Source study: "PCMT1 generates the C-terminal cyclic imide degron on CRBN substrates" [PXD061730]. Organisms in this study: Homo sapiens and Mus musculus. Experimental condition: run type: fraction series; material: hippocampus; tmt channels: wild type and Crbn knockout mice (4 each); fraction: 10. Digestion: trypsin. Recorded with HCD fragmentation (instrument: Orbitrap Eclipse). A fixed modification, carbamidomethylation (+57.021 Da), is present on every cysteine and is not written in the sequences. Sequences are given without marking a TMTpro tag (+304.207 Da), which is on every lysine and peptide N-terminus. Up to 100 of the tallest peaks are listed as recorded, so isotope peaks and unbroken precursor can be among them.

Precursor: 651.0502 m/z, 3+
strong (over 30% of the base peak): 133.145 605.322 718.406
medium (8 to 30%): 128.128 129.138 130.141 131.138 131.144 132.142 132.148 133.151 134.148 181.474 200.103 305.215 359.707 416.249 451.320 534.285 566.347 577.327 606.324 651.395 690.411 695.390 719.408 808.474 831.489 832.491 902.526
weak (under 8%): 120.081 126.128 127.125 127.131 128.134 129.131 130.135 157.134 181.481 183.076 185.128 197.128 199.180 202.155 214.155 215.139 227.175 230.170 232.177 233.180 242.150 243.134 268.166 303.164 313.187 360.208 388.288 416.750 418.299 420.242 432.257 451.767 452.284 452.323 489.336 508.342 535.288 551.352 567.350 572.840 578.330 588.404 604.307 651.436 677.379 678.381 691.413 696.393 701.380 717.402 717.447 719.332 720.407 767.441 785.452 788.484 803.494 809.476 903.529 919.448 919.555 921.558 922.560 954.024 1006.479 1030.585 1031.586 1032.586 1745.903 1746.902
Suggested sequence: DNALLAQLIQ[+0.9840]DK, probability 99%
PTMs: deamidation on Q10 | Monoisotopic mass: 1950.1283 Da | Precursor mass error: +0.2 ppm | Bond coverage: 11 of 11 | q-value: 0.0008 | Observed mass: 1950.129 Da | Order taken from the database: none
Fragment ions:
m/z 718.406: b4
m/z 605.322: b3
m/z 133.145: reporter ion
m/z 719.408: b4+i
m/z 695.390: y3
m/z 451.320: y1
m/z 831.489: b5
m/z 566.347: y2
m/z 131.144: reporter ion
m/z 902.526: b6
m/z 132.148: reporter ion
m/z 134.148: reporter ion
m/z 606.324: b3+i
m/z 133.151: reporter ion
m/z 808.474: y4
m/z 131.138: reporter ion
m/z 534.285: b2
m/z 132.142: reporter ion
m/z 577.327: a3
m/z 128.128: reporter ion
m/z 690.411: a4
m/z 130.141: reporter ion
m/z 200.103: internal AQ
m/z 832.491: b5+i
m/z 305.215: intact tag
m/z 129.138: reporter ion
m/z 903.529: b6+i
m/z 696.393: y3+i
m/z 1030.585: b7
m/z 130.135: reporter ion
m/z 126.128: reporter ion
m/z 129.131: reporter ion
m/z 127.125: reporter ion
m/z 420.242: b1
m/z 128.134: reporter ion
m/z 809.476: y4+i
m/z 677.379: y3-H2O
m/z 127.131: reporter ion
m/z 313.187: internal LAQ
m/z 185.128: internal AL
m/z 1031.586: b7+i
m/z 567.350: y2+i
m/z 199.180: internal LL-CO
m/z 452.323: y1+i
m/z 921.558: y5
m/z 214.155: internal QL-CO
m/z 157.134: internal AL-CO
m/z 803.494: a5
m/z 691.413: a4+i
m/z 535.288: b2+i
m/z 215.139: internal IQ[+0.9840]-CO
m/z 242.150: internal QL
m/z 720.407: b4+2i
m/z 227.175: internal LL
m/z 922.560: y5+i
m/z 243.134: internal IQ[+0.9840]
m/z 701.380: b4-NH3
m/z 578.330: a3+i
m/z 678.381: y3-H2O+i
m/z 1032.586: b7+2i